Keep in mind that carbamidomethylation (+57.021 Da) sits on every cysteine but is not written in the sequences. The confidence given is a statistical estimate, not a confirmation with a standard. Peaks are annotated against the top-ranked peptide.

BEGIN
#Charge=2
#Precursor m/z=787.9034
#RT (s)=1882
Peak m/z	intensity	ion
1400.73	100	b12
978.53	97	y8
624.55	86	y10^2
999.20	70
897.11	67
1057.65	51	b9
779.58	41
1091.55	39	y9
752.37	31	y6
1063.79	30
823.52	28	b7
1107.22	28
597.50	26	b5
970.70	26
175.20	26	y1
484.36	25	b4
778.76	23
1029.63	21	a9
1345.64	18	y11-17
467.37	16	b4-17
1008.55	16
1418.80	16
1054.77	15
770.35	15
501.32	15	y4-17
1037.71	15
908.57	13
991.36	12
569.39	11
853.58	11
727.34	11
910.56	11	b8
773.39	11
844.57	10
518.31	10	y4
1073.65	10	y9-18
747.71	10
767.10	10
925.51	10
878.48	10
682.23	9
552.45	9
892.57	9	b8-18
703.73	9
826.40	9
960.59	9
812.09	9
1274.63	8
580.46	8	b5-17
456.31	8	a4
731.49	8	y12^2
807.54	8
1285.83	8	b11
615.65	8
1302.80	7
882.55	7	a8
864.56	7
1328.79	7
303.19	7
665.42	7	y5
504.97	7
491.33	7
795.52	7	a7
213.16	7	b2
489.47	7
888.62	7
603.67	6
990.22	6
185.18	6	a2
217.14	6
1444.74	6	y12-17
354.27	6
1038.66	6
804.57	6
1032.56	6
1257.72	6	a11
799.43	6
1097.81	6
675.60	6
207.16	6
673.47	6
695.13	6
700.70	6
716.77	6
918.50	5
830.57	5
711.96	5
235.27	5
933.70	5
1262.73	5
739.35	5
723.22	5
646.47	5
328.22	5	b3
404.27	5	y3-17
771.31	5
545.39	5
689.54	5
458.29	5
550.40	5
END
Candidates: {"IVDRIPESFPMDR": 0.99}
Modifications: none
Mass error: -0.0 ppm
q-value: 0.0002
Measured neutral mass: 1573.792 Da
Order not fixed by the main ion series: P6-E7, P10-M11

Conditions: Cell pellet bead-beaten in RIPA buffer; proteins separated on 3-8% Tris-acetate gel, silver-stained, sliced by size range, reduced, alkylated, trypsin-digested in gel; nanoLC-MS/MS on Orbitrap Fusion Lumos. Recorded for this sample: run type: fraction series; organism: Candidatus Nanohaloarchaeum antarcticus with Halorubrum lacusprofundi (enrichment co-culture); material: cells (whole cell protein extract); extract: SDS-PAGE gel slice, in-gel trypsin digest; fraction: gel slice 95-175 kDa. Digestion of the proteins employed trypsin. Which instrument? Orbitrap Fusion Lumos. Low-resolution MS/MS; allow 0.5 m/z on fragment masses.